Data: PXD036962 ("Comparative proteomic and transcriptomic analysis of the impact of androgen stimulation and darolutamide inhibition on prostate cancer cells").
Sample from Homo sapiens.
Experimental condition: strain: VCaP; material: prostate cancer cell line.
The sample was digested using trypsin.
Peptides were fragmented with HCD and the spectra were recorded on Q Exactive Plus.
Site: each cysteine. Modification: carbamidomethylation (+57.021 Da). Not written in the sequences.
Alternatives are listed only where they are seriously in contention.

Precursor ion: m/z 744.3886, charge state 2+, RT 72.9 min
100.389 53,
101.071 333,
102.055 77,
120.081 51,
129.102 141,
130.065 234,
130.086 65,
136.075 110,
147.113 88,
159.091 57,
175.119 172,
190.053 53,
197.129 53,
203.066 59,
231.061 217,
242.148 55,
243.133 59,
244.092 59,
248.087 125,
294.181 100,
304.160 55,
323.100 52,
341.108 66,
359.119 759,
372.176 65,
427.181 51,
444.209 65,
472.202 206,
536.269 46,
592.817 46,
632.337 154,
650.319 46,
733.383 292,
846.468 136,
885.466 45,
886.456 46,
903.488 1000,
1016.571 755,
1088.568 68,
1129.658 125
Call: DDQILGLTSQLER [99%]
Monoisotopic mass: 1486.7627 Da; Precursor error: -0.1 ppm; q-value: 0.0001; Stretches of unproven order: S9-L11
Fragment matches: y1 = 175.119, y2 = 304.160, y5 = 632.337, y6 = 733.383, y7 = 846.468, y8 = 903.488, y9 = 1016.571, y10 = 1129.658, b2 = 231.061, b3 = 359.119, b4 = 472.202, y8-NH3 = 886.456, b3-H2O = 341.108, a2 = 203.066, a4 = 444.209, internal-QI = 242.148, internal-LE = 243.133, internal-DQ = 244.092, immonium Q = 101.071, immonium E = 102.055